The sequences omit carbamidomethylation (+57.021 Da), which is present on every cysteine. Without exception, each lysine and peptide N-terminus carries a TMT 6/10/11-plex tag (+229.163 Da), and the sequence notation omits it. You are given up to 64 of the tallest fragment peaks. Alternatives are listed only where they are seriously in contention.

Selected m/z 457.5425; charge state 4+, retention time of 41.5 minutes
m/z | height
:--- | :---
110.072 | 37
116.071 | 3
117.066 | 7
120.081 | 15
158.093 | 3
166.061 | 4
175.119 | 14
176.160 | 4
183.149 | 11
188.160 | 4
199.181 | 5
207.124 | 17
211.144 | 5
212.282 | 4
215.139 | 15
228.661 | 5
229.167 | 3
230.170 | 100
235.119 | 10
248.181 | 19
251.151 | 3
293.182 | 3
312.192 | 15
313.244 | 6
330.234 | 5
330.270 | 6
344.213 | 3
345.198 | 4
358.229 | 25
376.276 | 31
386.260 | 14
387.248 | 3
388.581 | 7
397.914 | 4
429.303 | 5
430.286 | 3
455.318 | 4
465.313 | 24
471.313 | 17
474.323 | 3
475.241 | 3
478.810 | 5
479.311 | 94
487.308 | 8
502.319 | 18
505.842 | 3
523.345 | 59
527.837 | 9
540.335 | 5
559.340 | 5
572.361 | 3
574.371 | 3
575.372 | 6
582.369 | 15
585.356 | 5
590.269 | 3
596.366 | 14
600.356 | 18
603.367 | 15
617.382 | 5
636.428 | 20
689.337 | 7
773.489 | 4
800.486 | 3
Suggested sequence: QLEKPHLFK - 0.99
Modified residues: only the fixed ones
Calculated mass: 1826.1387 Da
Mass error: +1.2 ppm
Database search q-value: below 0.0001
Species: Synechococcus elongatus
Residues whose order the peaks leave open: none
Identified fragments:
- 110.072: imm. H
- 120.081: imm. F
- 207.124: int(PH-CO)
- 230.170: intact tag
- 235.119: int(PH)
- 251.151: int(HL)
- 330.234: a1+
- 358.229: b1+
- 376.276: y1+
- 387.248: y4++
- 397.914: b6+++
- 455.318: int(KP)
- 471.313: b2+
- 479.311: b4++
- 487.308: int(EK)
- 523.345: y2+
- 527.837: b5++
- 572.361: a3+
- 596.366: b6++
- 600.356: b3+
- 636.428: y3+
- 773.489: y4+

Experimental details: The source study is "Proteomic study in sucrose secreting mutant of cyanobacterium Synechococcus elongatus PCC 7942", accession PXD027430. Biological source: Synechococcus elongatus PCC 7942 = FACHB-805. Recorded for this sample: strain: PCC 7942. The peptides come from proteins digested with trypsin. The data come from Q Exactive HF.